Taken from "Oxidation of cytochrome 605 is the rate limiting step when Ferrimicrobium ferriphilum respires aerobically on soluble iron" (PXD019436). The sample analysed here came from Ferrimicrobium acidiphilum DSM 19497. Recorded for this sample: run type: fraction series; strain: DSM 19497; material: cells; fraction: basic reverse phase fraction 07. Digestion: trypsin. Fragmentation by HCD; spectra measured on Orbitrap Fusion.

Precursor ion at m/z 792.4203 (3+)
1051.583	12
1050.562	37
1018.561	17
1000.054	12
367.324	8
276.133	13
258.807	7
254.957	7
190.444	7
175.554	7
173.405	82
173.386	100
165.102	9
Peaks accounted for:
1000.054 y19(2+)
276.133 b2 +FQ
1050.562 b20(2+)
Match: FQTGELAGHALGNLM[+15.9949]LFGLLEK (confidence 0.60)
Observed mass: 2374.239 Da